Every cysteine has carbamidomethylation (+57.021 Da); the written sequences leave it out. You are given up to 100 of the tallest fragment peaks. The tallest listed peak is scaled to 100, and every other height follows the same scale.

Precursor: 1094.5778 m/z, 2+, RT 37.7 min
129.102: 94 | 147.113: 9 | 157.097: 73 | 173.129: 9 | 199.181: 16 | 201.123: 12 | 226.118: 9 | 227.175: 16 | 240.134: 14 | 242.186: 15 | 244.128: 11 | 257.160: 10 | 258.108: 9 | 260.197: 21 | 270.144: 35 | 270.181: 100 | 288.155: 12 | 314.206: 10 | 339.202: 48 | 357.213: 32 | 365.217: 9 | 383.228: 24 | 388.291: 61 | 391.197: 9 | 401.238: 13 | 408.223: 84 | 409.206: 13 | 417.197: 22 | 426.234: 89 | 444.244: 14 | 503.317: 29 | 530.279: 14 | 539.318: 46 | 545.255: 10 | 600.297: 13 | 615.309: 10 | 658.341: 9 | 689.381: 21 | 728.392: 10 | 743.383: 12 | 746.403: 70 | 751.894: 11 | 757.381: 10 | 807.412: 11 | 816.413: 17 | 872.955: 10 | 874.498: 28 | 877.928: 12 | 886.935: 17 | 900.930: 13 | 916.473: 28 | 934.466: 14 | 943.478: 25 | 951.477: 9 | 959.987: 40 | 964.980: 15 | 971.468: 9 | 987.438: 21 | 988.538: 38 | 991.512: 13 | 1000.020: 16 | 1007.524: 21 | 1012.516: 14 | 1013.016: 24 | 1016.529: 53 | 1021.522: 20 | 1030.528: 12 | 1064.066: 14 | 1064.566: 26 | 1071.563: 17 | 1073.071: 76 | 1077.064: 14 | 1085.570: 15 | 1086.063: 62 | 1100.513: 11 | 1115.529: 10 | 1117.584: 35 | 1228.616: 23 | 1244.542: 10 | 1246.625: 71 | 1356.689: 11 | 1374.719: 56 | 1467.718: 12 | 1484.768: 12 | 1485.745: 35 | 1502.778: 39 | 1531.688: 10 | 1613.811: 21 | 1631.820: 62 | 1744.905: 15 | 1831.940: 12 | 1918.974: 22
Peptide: [Carbamyl]-IISSIEQKEENKGGEDKLK, 0.99
Formula: C92H158N26O35; Calculated monoisotopic mass: 2187.1383 Da; Precursor error: +1.3 ppm; Share of listed intensity explained: 74%; Protein match: 14-3-3 protein epsilon (YWHAE, P62258); Protein positions: 62-80; Neutral mass: 2187.141 Da
Labelled peaks: 129.102 [a_1], 147.113 [y_1], 157.097 [b_1], 173.129 [int IS-CO], 201.123 [int IS], 242.186 [a_2], 244.128 [int DK], 257.160 [int QK], 258.108 [int EQ], 260.197 [y_2], 270.144 [int ISS-H2O], 270.181 [b_2], 288.155 [int ISS], 339.202 [b_3-H2O], 357.213 [b_3], 388.291 [y_3], 401.238 [int ISSI], 417.197 [int SSIE], 426.234 [b_4-H2O], 444.244 [b_4], 503.317 [y_4], 539.318 [b_5-H2O], 689.381 [y_6], 728.392 [y_7-H2O], 743.383 [y_13-NH3(2+)], 746.403 [y_7], 751.894 [y_13(2+)], 807.412 [y_14-H2O(2+)], 816.413 [y_14(2+)], 872.955 [y_15(2+)], 874.498 [y_8], 900.930 [b_16(2+)], 916.473 [y_16(2+)], 951.477 [y_17-NH3(2+)], 959.987 [y_17(2+)], 964.980 [b_17(2+)], 988.538 [y_9], 1007.524 [y_18-H2O(2+)], 1012.516 [b_18-H2O(2+)], 1013.016 [b_18-NH3(2+)], 1016.529 [y_18(2+)], 1021.522 [b_18(2+)], 1071.563 [b_9], 1085.570 [prec-H2O(2+)], 1086.063 [prec-NH3(2+)], 1117.584 [y_10], 1228.616 [y_11-H2O], 1246.625 [y_11], 1374.719 [y_12], 1484.768 [y_13-H2O], 1485.745 [y_13-NH3], 1502.778 [y_13], 1613.811 [y_14-H2O], 1631.820 [y_14], 1744.905 [y_15], 1831.940 [y_16], 1918.974 [y_17]

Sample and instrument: Sample organism: Homo sapiens. Proteins were subjected to digestion with trypsin. The spectra were recorded with HCD fragmentation.